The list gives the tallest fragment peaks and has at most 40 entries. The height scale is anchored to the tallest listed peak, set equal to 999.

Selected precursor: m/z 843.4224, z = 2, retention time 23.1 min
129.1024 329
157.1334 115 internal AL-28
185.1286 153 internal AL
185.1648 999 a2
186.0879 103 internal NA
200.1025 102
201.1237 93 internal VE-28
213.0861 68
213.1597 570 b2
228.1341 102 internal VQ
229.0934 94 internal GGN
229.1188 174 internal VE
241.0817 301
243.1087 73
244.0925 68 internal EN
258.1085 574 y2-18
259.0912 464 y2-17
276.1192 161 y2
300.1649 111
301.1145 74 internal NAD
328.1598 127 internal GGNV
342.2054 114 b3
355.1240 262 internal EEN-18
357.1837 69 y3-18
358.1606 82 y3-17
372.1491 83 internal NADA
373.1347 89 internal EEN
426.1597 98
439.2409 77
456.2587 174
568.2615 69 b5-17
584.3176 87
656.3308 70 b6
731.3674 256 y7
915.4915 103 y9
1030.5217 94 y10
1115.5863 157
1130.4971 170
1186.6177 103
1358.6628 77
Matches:
1. IVEENADALKGGNVQE, 90%
Cleavages seen: 6 of 15
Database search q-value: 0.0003
Measured neutral mass: 1684.830 Da
Termini: one end was not made by the enzyme

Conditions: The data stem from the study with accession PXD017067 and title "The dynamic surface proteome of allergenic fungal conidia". Live conidia washed in ammonium bicarbonate, shaved with trypsin for 5 min, filtered and dried; secreted proteins purified by C4 SPE and digested. Nano-RSLC C18 reversed-phase, Q Exactive Plus/HF, positive mode, Top10 DDA with HCD. Sample conditions: organism: Alternaria alternata; material: resting conidia. The proteins were cleaved with trypsin.